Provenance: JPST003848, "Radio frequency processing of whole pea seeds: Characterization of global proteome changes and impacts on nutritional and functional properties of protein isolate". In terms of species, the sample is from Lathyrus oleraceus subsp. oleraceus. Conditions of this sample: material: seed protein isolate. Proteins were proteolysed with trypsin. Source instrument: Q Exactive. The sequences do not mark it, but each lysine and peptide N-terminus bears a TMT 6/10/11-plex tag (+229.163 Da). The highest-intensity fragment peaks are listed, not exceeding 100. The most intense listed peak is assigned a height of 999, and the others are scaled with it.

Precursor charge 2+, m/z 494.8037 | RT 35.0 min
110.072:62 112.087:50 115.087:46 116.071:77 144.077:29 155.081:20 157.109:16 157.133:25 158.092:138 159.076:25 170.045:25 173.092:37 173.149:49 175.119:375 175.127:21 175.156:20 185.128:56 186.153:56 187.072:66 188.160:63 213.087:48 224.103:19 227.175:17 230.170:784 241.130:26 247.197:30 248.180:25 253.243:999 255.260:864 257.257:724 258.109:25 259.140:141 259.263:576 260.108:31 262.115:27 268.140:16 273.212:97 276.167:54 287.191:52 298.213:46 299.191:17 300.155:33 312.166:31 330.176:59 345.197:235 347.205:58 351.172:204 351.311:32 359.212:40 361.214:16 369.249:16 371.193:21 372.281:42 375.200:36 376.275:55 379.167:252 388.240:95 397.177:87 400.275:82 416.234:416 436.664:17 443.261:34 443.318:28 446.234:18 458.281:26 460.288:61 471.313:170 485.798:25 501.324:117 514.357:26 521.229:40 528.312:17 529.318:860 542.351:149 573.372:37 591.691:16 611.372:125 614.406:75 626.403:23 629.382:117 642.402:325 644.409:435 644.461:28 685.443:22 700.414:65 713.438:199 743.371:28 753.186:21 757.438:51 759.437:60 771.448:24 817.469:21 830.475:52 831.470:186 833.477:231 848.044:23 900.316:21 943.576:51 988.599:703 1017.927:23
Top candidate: DALIATR
Confidence in the match: 0.99
Modified residues: only the fixed ones | Share of listed intensity explained: 45% | Bonds covered: 6 of 6 | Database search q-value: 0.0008 | Protein match: Proteasome subunit alpha type-6 (KIW84_060180, A0A9D4W288) | Position in protein: 220-226 | Taxon: Pisum sativum
Fragment assignments: 112.087 (immonium R-NH3); 157.109 (y1-H2O); 158.092 (y1-NH3); 175.119 (y1); 230.170 (cleaved tag); 259.140 (y2-NH3); 276.167 (y2); 287.191 (y5^2+); 298.213 (internal ALI); 330.176 (y3-NH3); 345.197 (b1); 347.205 (y3); 369.249 (internal ALIA); 388.240 (a2); 416.234 (b2); 443.261 (y4-NH3); 460.288 (y4); 485.798 (p-H2O^2+); 501.324 (a3); 529.318 (b3); 573.372 (y5); 614.406 (a4); 626.403 (y6-H2O); 642.402 (b4); 644.409 (y6); 685.443 (a5); 713.438 (b5); 988.599 (p)